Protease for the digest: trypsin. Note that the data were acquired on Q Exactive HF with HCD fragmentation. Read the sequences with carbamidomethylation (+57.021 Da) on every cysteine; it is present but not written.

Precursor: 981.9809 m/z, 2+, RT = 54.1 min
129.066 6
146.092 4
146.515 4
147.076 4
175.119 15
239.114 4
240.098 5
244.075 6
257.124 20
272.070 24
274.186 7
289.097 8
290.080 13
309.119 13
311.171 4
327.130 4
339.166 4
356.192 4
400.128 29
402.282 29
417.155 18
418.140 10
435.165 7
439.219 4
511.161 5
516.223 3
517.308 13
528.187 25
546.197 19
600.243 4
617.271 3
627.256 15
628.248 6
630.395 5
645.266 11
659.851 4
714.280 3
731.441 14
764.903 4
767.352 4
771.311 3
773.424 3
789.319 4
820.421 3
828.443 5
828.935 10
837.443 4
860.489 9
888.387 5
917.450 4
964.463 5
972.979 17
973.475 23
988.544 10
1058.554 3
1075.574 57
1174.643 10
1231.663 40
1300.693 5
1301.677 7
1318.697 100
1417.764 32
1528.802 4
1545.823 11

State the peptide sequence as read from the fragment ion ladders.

With a charge of 2+, the precursor at m/z 981.9809 amounts to 1961.947 Da as a neutral molecule.

For the y series, read from the C-terminus and start from water plus a proton (19.018):
y1 175.119: +156.101 = R
y2 274.186: +99.067 = V
y3 402.282: +128.096 = K
y4 517.308: +115.026 = D
y5 630.395: +113.087 = L/I
y6 731.441: +101.046 = T
y7 860.489: +129.048 = E
y8 988.544: +128.055 = Q
y9 1075.574: +87.030 = S
y10 1174.643: +99.069 = V
y11 1231.663: +57.020 = G
y12 1318.697: +87.034 = S
y13 1417.764: +99.067 = V
y14 1545.823: +128.059 = Q
What remains between the final y ion and the whole peptide (MH+)? 417.13 = an unread stretch

Starting from a proton (1.007), the b series reads from the N-terminus:
b2 290.080: +289.073 = a gap that fits C(+57.02) + E (order open)
b3 418.140: +128.060 = Q
b4 546.197: +128.057 = Q
b5 645.266: +99.069 = V
b7 789.319: +144.053 = a gap that fits G + S (order open)
b8 888.387: +99.068 = V

So far the sequence reads [289.073 Da]QQVSGVSQETLDKVR, with masses in place of the unread parts. L is written for L/I.

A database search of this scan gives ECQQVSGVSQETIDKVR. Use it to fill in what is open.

Gap 289.073 -> EC(cam) (289.073)
The peptide's calculated mass is 1961.948 Da.

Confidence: confident, 99%
Assignments: y1+ = 175.119 | internal QQ = 257.124 | b2-H2O+ = 272.070 | y2+ = 274.186 | internal CQ = 289.097 | b2+ = 290.080 | internal QQV = 356.192 | b3-H2O+ = 400.128 | y3+ = 402.282 | internal CQQ = 417.155 | b3+ = 418.140 | internal CQQV = 516.223 | y4+ = 517.308 | b4-H2O+ = 528.187 | b4+ = 546.197 | a5+ = 617.271 | b5-H2O+ = 627.256 | y5+ = 630.395 | b5+ = 645.266 | y12++ = 659.851 | y6+ = 731.441 | y14-NH3++ = 764.903 | b7-H2O+ = 771.311 | b7+ = 789.319 | y15-H2O++ = 828.443 | y15-NH3++ = 828.935 | y15++ = 837.443 | y7+ = 860.489 | b8+ = 888.387 | precursor-H2O++ = 972.979 | precursor-NH3++ = 973.475 | y8+ = 988.544 | y9-NH3+ = 1058.554 | y9+ = 1075.574 | y10+ = 1174.643 | y11+ = 1231.663 | y12-H2O+ = 1300.693 | y12-NH3+ = 1301.677 | y12+ = 1318.697 | y13+ = 1417.764 | y14-NH3+ = 1528.802 | y14+ = 1545.823